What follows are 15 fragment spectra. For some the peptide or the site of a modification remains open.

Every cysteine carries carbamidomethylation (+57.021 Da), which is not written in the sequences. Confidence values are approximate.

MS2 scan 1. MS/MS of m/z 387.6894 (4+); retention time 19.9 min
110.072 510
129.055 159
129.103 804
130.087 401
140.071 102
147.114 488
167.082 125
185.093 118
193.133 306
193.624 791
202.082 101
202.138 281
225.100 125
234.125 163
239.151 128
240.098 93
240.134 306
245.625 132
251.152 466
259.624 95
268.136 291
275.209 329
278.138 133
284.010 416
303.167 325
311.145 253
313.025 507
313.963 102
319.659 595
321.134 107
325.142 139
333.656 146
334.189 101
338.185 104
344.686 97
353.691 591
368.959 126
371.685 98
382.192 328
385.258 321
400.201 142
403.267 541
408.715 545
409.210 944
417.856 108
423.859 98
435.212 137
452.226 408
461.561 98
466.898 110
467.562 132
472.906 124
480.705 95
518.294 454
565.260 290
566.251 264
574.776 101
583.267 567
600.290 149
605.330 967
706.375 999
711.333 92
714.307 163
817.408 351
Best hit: MLHSNMQTSDQKK
Estimated confidence: high, 99%
Interpreted peaks: 110.072 Imm-H; 129.103 y1-H2O; 130.087 y1-NH3; 147.114 y1; 193.624 y3-NH3 2+; 202.082 int SN; 202.138 y3 2+; 225.100 int HS; 251.152 int LH; 275.209 y2; 303.167 y5 2+; 338.185 int LHS; 344.686 y6-H2O 2+; 353.691 y6 2+; 382.192 b3; 385.258 y3-H2O; 403.267 y3; 408.715 y7-H2O 2+; 409.210 y7-NH3 2+; 435.212 y11 3+; 452.226 int LHSN; 472.906 y12 3+; 518.294 y4; 565.260 b5-H2O; 574.776 y10-H2O 2+; 583.267 b5; 605.330 y5; 706.375 y6; 714.307 b6; 817.408 y7-NH3

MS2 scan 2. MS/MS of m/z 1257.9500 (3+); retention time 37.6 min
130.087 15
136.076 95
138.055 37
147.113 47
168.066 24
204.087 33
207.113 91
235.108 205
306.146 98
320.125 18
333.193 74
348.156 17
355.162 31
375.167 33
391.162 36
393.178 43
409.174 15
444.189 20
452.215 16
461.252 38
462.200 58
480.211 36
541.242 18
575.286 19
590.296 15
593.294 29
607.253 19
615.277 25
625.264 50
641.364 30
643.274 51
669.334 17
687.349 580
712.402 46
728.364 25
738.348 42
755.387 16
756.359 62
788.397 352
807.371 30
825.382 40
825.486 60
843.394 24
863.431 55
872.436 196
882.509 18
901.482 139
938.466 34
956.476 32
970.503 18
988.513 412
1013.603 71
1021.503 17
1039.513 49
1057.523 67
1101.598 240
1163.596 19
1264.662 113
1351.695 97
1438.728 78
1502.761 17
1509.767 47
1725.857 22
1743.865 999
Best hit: GSPVN(+0.98)TGVETTTPSKQSNNKYAASSYLSLTPEQWK
Estimated confidence: very low, 30%
Alternative assignments: GSPVNTGVETTTPSKQSN(+0.98)NKYAASSYLSLTPEQWK (very low, 25%); GSPVNTGVETTTPSKQ(+0.98)SNNKYAASSYLSLTPEQWK (very low, 15%); GSPVNTGVETTTPSKQSNN(+0.98)KYAASSYLSLTPEQWK (very low, 10%); another sequence or form (very low, 20%)
Interpreted peaks under the best match: 130.087 y1-NH3; 136.076 Imm-Y; 147.113 y1; 207.113 int YA-CO; 235.108 int YA; 306.146 int YAA; 333.193 y2; 355.162 int PEQ; 393.178 int YAAS; 409.174 int ASSY; 444.189 int EQW; 461.252 y3; 541.242 int PEQW; 590.296 y4; 669.334 y5-H2O; 687.349 y5; 755.387 y13 2+; 788.397 y6; 863.431 y15-H2O 2+; 872.436 y15 2+; 901.482 y7; 970.503 y8-H2O; 988.513 y8; 1101.598 y9; 1264.662 y10; 1351.695 y11; 1438.728 y12; 1509.767 y13; 1725.857 y15-H2O; 1743.865 y15

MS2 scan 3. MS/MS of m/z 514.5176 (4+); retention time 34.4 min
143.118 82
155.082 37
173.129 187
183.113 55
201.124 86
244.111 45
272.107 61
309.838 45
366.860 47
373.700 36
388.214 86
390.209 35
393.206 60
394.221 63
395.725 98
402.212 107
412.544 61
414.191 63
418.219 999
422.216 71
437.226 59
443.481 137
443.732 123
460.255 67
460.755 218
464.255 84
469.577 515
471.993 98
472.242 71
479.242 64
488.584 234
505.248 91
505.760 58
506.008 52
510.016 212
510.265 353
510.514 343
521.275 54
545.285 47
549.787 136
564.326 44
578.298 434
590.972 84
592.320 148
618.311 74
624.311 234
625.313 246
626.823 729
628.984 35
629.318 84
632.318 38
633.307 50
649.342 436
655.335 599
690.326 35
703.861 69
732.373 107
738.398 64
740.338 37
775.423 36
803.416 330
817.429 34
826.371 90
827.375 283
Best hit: GLNHGLGPGPGGNHGAPHRPR
Estimated confidence: high, 99%
Interpreted peaks: 143.118 a2; 155.082 int GP; 309.838 y8 3+; 366.860 y10 3+; 373.700 b8 2+; 393.206 b9-H2O 2+; 394.221 a4; 395.725 y7 2+; 402.212 b9 2+; 418.219 y12 3+; 422.216 b4; 437.226 y13 3+; 443.481 y18 4+; 443.732 y18 4+ M+1; 464.255 y8 2+; 469.577 y14 3+; 471.993 y19 4+; 472.242 y19 4+ M+1; 488.584 y15 3+; 510.016 prec-H2O 4+; 510.265 prec-NH3 4+; 510.514 prec-NH3 4+ M+1; 521.275 y9 2+; 545.285 y17 3+; 549.787 y10 2+; 564.326 a6; 578.298 y11 2+; 590.972 y18 3+; 592.320 b6; 618.311 y12-NH3 2+; 624.311 b14-H2O 2+; 626.823 y12 2+; 628.984 y19 3+; 632.318 b7-NH3; 633.307 b14 2+; 649.342 b7; 655.335 y13 2+; 703.861 y14 2+; 732.373 y15 2+; 775.423 a9; 803.416 b9; 817.429 y17 2+

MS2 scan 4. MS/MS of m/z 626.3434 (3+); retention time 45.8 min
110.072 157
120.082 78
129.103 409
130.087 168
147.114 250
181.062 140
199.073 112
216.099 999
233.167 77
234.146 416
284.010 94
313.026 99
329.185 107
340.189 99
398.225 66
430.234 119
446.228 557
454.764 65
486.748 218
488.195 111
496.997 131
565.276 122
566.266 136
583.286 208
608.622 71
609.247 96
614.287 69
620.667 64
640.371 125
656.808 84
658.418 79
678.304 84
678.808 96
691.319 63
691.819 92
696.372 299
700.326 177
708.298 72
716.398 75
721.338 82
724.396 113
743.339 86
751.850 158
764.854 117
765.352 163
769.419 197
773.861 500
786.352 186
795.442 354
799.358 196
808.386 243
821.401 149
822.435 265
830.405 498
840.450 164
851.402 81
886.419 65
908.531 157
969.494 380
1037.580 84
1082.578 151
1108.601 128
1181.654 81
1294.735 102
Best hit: KATEPLEAEIVLHPDSK
Estimated confidence: high, 99%
Interpreted peaks: 110.072 Imm-H; 129.103 y1-H2O; 130.087 y1-NH3; 147.114 y1; 234.146 y2; 340.189 int EPL; 398.225 y7 2+; 430.234 b4; 446.228 y4; 454.764 y8 2+; 565.276 y5-H2O; 566.266 y5-NH3; 583.286 y5; 620.667 prec-NH3 3+; 640.371 b6; 696.372 y6; 716.398 b13 2+; 724.396 y13 2+; 769.419 b7; 795.442 y7; 822.435 b15 2+; 840.450 b8; 908.531 y8; 969.494 b9; 1037.580 y9; 1082.578 b10; 1108.601 y10; 1181.654 b11; 1294.735 b12

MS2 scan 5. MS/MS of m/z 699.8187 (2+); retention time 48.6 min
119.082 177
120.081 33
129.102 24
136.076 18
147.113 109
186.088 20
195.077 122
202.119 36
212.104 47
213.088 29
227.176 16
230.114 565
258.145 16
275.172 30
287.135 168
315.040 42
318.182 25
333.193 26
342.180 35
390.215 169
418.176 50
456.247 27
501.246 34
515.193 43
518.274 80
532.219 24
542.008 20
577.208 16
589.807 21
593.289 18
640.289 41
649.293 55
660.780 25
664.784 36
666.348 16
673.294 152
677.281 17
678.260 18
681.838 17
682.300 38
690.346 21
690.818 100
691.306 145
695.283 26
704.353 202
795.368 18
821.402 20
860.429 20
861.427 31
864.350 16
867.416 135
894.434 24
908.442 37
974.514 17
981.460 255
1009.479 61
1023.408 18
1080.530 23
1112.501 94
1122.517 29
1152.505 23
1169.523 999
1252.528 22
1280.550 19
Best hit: TQGMNYWQGWK
Estimated confidence: high, 99%
Interpreted peaks: 129.102 y1-H2O; 136.076 Imm-Y; 147.113 y1; 186.088 int QG; 202.119 a2; 212.104 b2-H2O; 213.088 b2-NH3; 230.114 b2; 287.135 b3; 333.193 y2; 390.215 y3; 418.176 b4; 501.246 y4-NH3; 515.193 b5-NH3; 518.274 y4; 532.219 b5; 649.293 y10 2+; 678.260 b6-NH3; 690.818 prec-H2O 2+; 691.306 prec-NH3 2+; 695.283 b6; 704.353 y5; 867.416 y6; 981.460 y7; 1112.501 y8; 1152.505 y9-NH3; 1169.523 y9; 1252.528 b10; 1280.550 y10-NH3

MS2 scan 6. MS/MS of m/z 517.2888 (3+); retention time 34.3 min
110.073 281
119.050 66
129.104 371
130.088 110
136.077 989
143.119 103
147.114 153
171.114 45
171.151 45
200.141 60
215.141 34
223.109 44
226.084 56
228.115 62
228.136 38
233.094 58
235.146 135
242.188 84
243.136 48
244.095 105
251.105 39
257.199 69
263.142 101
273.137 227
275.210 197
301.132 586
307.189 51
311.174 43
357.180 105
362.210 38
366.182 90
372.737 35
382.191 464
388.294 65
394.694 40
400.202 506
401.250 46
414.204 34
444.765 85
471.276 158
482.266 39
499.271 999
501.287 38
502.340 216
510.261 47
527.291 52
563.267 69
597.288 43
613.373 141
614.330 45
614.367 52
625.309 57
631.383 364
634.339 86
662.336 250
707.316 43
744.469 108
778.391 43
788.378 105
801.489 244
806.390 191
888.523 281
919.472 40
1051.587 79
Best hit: HYVVYSGLENIKK
Estimated confidence: high, 99%
Interpreted peaks: 110.073 Imm-H; 129.104 y1-H2O; 130.088 y1-NH3; 136.077 Imm-Y; 143.119 int GL-CO; 147.114 y1; 171.114 int GL; 200.141 int NI-CO; 215.141 int LE-CO; 223.109 int YS-CO; 226.084 int EN-H2O; 228.136 int NI; 233.094 int YS-H2O; 235.146 int YV-CO; 242.188 int IK; 243.136 int LE; 244.095 int EN; 251.105 int YS; 257.199 y2-H2O; 263.142 int YV; 273.137 a2; 275.210 y2; 301.132 b2; 307.189 y5-H2O 2+; 357.180 int LEN; 362.210 int YVV; 366.182 b6-H2O 2+; 372.737 y6 2+; 382.191 b3-H2O; 388.294 y3; 394.694 b7-H2O 2+; 400.202 b3; 401.250 y7 2+; 414.204 int GLEN; 444.765 y8 2+; 471.276 a4; 499.271 b4; 502.340 y4; 613.373 y5-H2O; 631.383 y5; 634.339 a5; 662.336 b5; 744.469 y6; 778.391 a7; 788.378 b7-H2O; 801.489 y7; 806.390 b7; 888.523 y8; 919.472 b8; 1051.587 y9

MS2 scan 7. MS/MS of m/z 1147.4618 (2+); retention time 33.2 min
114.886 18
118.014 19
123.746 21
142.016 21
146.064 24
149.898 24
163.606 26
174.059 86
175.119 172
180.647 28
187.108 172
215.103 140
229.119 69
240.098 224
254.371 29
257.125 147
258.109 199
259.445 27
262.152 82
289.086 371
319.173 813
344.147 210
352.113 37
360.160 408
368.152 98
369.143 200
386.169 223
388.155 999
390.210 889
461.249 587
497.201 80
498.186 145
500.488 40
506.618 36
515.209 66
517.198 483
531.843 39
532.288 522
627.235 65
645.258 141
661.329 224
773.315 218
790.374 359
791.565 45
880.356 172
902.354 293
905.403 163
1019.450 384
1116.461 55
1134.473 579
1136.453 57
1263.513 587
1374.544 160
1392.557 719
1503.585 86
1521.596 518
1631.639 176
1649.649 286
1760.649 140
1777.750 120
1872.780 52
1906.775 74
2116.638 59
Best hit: (+42.01)-MDVEQQEEEDNDEEAAAGSR
Estimated confidence: high, 99%
Interpreted peaks: 146.064 a1; 174.059 b1; 175.119 y1; 187.108 int DV-CO; 215.103 int DV; 229.119 int VE; 240.098 int EQ-H2O; 257.125 int QQ; 258.109 int EQ; 262.152 y2; 289.086 b2; 319.173 y3; 344.147 int DVE; 360.160 a3; 386.169 int EQQ; 388.155 b3; 390.210 y4; 461.249 y5; 515.209 int EQQE; 517.198 b4; 532.288 y6; 645.258 b5; 661.329 y7; 773.315 b6; 790.374 y8; 880.356 y16-H2O 2+; 902.354 b7; 905.403 y9; 1019.450 y10; 1116.461 y11-H2O; 1134.473 y11; 1263.513 y12; 1374.544 y13-H2O; 1392.557 y13; 1503.585 y14-H2O; 1521.596 y14; 1631.639 y15-H2O; 1649.649 y15; 1906.775 y17

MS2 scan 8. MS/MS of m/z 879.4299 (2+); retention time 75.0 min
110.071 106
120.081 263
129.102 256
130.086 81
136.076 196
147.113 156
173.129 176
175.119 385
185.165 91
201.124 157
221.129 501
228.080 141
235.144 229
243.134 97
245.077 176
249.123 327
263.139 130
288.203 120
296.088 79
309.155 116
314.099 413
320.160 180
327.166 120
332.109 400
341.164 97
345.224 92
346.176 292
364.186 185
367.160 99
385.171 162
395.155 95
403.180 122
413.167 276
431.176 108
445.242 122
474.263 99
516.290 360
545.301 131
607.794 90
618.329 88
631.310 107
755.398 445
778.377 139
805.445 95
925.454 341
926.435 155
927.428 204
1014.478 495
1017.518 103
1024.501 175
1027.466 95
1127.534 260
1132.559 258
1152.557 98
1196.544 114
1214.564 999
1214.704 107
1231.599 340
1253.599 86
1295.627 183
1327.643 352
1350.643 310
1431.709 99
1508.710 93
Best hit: EDSVISLSGDHCIIGR
Estimated confidence: high, 98%
Interpreted peaks: 110.071 Imm-H; 175.119 y1; 245.077 b2; 314.099 b3-H2O; 332.109 b3; 345.224 y3; 403.180 a4; 413.167 b4-H2O; 431.176 b4; 607.794 y11 2+; 755.398 y6; 1014.478 y9; 1508.710 b14-H2O

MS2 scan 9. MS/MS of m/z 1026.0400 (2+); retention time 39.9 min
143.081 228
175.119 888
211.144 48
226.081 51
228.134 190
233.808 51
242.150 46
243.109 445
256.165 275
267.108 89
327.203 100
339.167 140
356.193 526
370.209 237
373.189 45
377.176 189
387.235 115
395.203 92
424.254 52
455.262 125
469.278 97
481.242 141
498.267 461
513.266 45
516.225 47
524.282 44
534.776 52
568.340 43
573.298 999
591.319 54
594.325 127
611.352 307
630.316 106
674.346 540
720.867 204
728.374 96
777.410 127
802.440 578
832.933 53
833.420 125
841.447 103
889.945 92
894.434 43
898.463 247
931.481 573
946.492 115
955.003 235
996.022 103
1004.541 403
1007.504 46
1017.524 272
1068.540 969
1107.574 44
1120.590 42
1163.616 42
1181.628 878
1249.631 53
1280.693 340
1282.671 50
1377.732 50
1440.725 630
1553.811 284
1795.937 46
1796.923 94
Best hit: (+43.01)-VLNQLCVLHEKTPVSDR
Estimated confidence: high, 99%
Interpreted peaks: 143.081 b1; 175.119 y1; 228.134 int LN; 242.150 int QL; 243.109 int NQ; 256.165 b2; 267.108 int HE; 327.203 int KTP; 356.193 int LNQ; 370.209 b3; 373.189 int LCV; 377.176 y3; 395.203 int HEK; 469.278 int LNQL; 481.242 b4-NH3; 498.267 b4; 516.225 int NQLC; 534.776 y9 2+; 573.298 y5; 591.319 y10 2+; 594.325 b5-NH3; 611.352 b5; 674.346 y6; 720.867 y12 2+; 777.410 y13 2+; 802.440 y7; 832.933 y14-NH3 2+; 841.447 y14 2+; 889.945 y15-NH3 2+; 898.463 y15 2+; 931.481 y8; 946.492 y16-NH3 2+; 955.003 y16 2+; 1017.524 prec-NH3 2+; 1068.540 y9; 1120.590 b9; 1163.616 y10-H2O; 1181.628 y10; 1249.631 b10; 1280.693 y11; 1377.732 b11; 1440.725 y12; 1553.811 y13

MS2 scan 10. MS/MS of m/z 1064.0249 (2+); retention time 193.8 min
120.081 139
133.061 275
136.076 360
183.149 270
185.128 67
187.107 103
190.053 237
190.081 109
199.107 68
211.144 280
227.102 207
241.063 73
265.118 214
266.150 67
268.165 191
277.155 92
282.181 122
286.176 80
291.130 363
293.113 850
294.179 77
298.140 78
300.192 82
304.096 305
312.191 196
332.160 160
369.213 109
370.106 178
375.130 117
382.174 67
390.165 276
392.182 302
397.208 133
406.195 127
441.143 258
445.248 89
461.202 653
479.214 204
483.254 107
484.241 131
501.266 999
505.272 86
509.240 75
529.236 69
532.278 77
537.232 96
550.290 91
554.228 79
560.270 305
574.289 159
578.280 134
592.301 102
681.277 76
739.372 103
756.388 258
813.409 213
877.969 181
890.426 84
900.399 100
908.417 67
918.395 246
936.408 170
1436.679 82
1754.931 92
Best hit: YEVSVIPEYFSGPGTPLTGN
Estimated confidence: high, 99%
Interpreted peaks: 120.081 Imm-F; 133.061 y1; 136.076 Imm-Y; 183.149 int IP-CO; 187.107 int VS; 190.081 y2; 199.107 int TP; 211.144 int IP; 227.102 int PE; 265.118 a2; 268.165 int VSV-H2O; 282.181 int SVI-H2O; 286.176 int VSV; 291.130 y3; 293.113 b2; 294.179 int TPL-H2O; 300.192 int SVI; 312.191 int TPL; 369.213 int GTPL; 390.165 int PEY; 392.182 b3; 461.202 b4-H2O; 479.214 b4; 483.254 y5-H2O; 484.241 y5-NH3; 501.266 y5; 537.232 int PEYF; 550.290 a5; 560.270 b5-H2O; 578.280 b5; 756.388 y8; 813.409 y9; 1436.679 y14

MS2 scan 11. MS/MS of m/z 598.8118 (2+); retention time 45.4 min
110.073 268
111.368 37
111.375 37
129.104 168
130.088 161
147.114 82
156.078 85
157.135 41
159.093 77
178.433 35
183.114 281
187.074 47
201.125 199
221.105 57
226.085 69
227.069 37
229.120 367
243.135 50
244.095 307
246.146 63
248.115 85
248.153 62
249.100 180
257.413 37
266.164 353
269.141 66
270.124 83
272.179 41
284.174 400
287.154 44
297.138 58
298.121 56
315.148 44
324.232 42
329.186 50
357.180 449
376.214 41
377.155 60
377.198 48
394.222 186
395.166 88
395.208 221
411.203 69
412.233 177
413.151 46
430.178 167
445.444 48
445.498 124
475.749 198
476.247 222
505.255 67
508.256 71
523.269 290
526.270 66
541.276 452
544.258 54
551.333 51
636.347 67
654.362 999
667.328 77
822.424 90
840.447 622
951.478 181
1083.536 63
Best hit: LDQWLEQHK
Estimated confidence: high, 99%
Interpreted peaks: 110.073 Imm-H; 129.104 y1-H2O; 130.088 y1-NH3; 147.114 y1; 159.093 Imm-W; 201.125 a2; 229.120 b2; 243.135 int LE; 244.095 int DQ; 266.164 y2-H2O; 284.174 y2; 287.154 int QW-CO; 315.148 int QW; 329.186 a3; 357.180 b3; 394.222 y3-H2O; 395.208 y3-NH3; 412.233 y3; 430.178 int DQW; 475.749 y7-H2O 2+; 476.247 y7-NH3 2+; 508.256 int LEQH; 523.269 y4-H2O; 541.276 y4; 636.347 y5-H2O; 654.362 y5; 840.447 y6; 951.478 y7-NH3; 1083.536 y8

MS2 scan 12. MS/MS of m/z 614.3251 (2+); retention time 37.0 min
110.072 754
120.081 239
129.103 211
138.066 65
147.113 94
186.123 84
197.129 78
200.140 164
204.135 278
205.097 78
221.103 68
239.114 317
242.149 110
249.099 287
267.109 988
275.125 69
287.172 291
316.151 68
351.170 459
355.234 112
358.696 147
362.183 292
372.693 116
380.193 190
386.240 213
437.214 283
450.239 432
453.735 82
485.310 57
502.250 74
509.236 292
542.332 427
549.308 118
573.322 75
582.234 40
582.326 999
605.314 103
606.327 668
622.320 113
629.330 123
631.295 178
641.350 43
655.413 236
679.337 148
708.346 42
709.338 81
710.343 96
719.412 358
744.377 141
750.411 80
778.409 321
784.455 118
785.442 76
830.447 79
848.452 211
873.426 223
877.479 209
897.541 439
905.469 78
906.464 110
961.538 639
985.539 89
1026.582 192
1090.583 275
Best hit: HELELGVVM(+15.99)GK
Estimated confidence: high, 99%
Interpreted peaks: 110.072 Imm-H; 129.103 y1-H2O; 147.113 y1; 186.123 y2-H2O; 204.135 y2; 239.114 a2; 249.099 b2-H2O; 267.109 b2; 287.172 y3-CH4SO; 351.170 y3; 362.183 b3-H2O; 380.193 b3; 386.240 y4-CH4SO; 450.239 y4; 485.310 y5-CH4SO; 509.236 b4; 542.332 y6-CH4SO; 549.308 y5; 582.326 prec-CH4SO 2+; 605.314 prec-H2O 2+; 606.327 y6; 622.320 b5; 655.413 y7-CH4SO; 679.337 b6; 719.412 y7; 750.411 a7; 778.409 b7; 784.455 y8-CH4SO; 830.447 y8-H2O; 848.452 y8; 877.479 b8; 897.541 y9-CH4SO; 961.538 y9; 1026.582 y10-CH4SO; 1090.583 y10

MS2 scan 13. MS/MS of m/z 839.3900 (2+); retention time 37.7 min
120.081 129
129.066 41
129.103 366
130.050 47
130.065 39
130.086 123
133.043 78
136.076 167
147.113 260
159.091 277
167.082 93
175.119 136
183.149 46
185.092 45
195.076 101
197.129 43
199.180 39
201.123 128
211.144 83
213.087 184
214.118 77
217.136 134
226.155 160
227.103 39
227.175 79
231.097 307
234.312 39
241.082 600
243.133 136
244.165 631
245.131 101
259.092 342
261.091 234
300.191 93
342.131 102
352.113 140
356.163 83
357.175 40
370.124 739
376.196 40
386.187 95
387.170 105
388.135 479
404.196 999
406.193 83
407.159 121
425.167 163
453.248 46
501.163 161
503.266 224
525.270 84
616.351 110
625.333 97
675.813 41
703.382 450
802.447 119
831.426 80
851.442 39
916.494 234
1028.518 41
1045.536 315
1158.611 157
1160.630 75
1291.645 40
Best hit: EEEMLENVSLVCPK as its M+1 isotope
Estimated confidence: fairly high, 90%
Interpreted peaks: 129.103 y1-H2O; 130.086 y1-NH3; 133.043 Imm-C(cam); 147.113 y1; 201.123 int SL; 214.118 int NV; 217.136 int ML-CO; 226.155 y2-H2O; 231.097 a2; 241.082 b2-H2O; 243.133 int LE; 244.165 y2; 245.131 int ML; 259.092 b2; 261.091 int EM; 300.191 int VSL; 357.175 int LEN; 370.124 b3-H2O; 386.187 y3-H2O; 387.170 y3-NH3; 388.135 b3; 404.196 y3; 501.163 b4-H2O; 503.266 y4; 616.351 y5; 703.382 y6; 802.447 y7; 916.494 y8; 1028.518 y9-NH3; 1045.536 y9; 1158.611 y10

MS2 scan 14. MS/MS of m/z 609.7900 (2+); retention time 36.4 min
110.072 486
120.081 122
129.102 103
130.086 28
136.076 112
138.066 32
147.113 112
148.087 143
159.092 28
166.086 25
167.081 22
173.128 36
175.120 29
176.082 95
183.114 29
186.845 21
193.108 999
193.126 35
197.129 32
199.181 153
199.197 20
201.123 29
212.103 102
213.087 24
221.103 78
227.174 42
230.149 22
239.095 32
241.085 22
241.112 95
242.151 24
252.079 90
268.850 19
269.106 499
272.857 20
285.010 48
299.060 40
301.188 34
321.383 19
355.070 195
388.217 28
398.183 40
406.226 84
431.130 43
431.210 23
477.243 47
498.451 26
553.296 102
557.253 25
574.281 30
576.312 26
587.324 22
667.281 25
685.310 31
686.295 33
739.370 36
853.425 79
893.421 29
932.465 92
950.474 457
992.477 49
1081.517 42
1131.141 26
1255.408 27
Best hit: HMPNWFGTTK
Estimated confidence: high, 99%
Interpreted peaks: 110.072 Imm-H; 120.081 Imm-F; 129.102 y1-H2O; 130.086 y1-NH3; 147.113 y1; 159.092 Imm-W; 212.103 int PN; 230.149 y2-H2O; 241.112 a2; 269.106 b2; 388.217 y4-H2O; 398.183 int PNW; 406.226 y4; 553.296 y5; 739.370 y6; 853.425 y7; 932.465 y8-H2O; 950.474 y8; 1081.517 y9

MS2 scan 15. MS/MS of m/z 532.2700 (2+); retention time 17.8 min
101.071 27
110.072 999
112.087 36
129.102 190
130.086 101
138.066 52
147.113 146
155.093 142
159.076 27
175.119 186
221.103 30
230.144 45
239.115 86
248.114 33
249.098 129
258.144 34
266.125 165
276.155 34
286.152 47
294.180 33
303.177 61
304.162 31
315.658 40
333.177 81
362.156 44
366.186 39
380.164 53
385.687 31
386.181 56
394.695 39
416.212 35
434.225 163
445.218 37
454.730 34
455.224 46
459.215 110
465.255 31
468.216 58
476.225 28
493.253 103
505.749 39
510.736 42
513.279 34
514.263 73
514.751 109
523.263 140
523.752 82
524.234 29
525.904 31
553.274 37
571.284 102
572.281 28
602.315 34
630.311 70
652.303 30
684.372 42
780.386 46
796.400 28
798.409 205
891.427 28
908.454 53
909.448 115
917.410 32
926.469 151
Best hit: HQNIHTGEK
Estimated confidence: high, 99%
Interpreted peaks: 101.071 Imm-Q; 110.072 Imm-H; 129.102 y1-H2O; 130.086 y1-NH3; 147.113 y1; 159.076 int TG; 221.103 int HT-H2O; 239.115 int HT; 248.114 b2-H2O; 249.098 b2-NH3; 258.144 y2-H2O; 266.125 b2; 276.155 y2; 315.658 b5 2+; 333.177 y3; 362.156 b3-H2O; 366.186 b6 2+; 380.164 b3; 385.687 b7-H2O 2+; 386.181 b7-NH3 2+; 394.695 b7 2+; 416.212 y4-H2O; 434.225 y4; 454.730 y8-H2O 2+; 455.224 y8-NH3 2+; 459.215 b8 2+; 465.255 a4; 476.225 b4-NH3; 493.253 b4; 523.263 prec-H2O 2+; 523.752 prec-NH3 2+; 553.274 y5-H2O; 571.284 y5; 602.315 a5; 630.311 b5; 684.372 y6; 798.409 y7; 908.454 y8-H2O; 909.448 y8-NH3; 926.469 y8

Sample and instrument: In terms of species, the sample is from Homo sapiens. Precursor fragmentation: HCD.